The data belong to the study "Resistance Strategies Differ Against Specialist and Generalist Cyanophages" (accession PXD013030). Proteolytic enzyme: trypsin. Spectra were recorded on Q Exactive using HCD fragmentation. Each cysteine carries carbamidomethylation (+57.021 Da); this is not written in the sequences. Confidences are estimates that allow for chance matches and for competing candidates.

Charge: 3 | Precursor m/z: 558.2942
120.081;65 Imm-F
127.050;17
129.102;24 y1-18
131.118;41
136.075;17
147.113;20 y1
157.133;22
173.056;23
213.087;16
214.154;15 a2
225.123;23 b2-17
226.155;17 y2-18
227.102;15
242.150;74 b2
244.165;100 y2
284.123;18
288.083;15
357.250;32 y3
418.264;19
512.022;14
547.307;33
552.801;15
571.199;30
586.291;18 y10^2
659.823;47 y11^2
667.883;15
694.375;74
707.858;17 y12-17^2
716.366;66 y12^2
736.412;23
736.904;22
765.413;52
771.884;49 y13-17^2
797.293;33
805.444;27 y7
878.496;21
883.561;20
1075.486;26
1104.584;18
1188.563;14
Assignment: IQIFDNHSFVDLPK (confidence 0.99)
Modified residues: none
Chemical formula: C78H117N19O22
Explained intensity: 49%
Bond coverage: 7 of 13
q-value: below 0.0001
Further peaks fit a co-eluting peptide: GDDPDAPELAFEASLK (3+, m/z 558.93): b2 = 173.056; b3 = 288.083; y4 = 418.264; y5 = 547.307; b6 = 571.199; y6 = 694.375; y7 = 765.413; b8 = 797.293; y8 = 878.496